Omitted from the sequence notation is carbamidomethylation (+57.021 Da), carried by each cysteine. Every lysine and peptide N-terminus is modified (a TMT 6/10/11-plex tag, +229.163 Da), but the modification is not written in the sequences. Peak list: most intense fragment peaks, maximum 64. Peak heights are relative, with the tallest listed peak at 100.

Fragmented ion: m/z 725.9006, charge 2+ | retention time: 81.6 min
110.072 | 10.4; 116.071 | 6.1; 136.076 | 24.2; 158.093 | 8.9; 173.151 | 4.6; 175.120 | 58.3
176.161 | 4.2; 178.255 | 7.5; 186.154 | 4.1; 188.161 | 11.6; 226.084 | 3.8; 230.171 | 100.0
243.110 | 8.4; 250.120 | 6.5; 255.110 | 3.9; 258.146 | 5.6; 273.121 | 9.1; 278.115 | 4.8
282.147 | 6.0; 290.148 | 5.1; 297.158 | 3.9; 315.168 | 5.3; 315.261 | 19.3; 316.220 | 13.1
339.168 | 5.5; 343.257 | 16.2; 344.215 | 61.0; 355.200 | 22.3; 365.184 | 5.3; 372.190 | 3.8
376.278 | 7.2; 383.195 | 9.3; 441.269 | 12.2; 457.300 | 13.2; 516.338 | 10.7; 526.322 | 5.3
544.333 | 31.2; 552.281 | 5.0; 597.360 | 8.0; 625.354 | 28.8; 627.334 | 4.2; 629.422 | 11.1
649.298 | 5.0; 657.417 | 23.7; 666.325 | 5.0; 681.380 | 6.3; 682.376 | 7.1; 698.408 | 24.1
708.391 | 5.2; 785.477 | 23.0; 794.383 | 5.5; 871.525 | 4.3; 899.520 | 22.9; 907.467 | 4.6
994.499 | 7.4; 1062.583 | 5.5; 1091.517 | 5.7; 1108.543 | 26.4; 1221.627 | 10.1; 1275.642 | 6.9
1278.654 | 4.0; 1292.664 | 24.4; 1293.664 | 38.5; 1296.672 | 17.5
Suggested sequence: INSIQNYVDR (very high, 99%)
Monoisotopic mass: 1449.7779 Da | Mass error: +6.0 ppm | Share of listed intensity explained: 53% | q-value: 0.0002 | Protein: S-adenosylmethionine decarboxylase proenzyme (speD, B8G177)
Annotated peaks:
230.171	intact tag
175.120	y(1)+
544.333	b(3)+
1108.543	y(9)+
136.076	imm. Y
657.417	b(4)+
785.477	b(5)+
899.520	b(6)+
315.261	a(1)+
343.257	b(1)+
457.300	b(2)+
629.422	a(4)+
516.338	a(3)+
273.121	y(2)-NH3+
158.093	y(1)-NH3+
994.499	y(8)+
1091.517	y(9)-NH3+
1062.583	b(7)+
794.383	y(6)+
526.322	b(3)-H2O+
315.168	internal-NSI
290.148	y(2)+
649.298	y(5)-NH3+
666.325	y(5)+
552.281	y(4)+
907.467	y(7)+
871.525	a(6)+
297.158	internal-NSI-H2O
372.190	y(3)-NH3+

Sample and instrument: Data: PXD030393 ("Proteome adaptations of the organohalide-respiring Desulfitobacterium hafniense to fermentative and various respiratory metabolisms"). Sample source (organism): Desulfitobacterium hafniense DCB-2. Experimental condition: strain: DCB-2; material: cells; extract: OFF-Gel peptide fraction; fraction: 07. The digest was prepared with trypsin. Data were collected with HCD fragmentation on Orbitrap Fusion Lumos.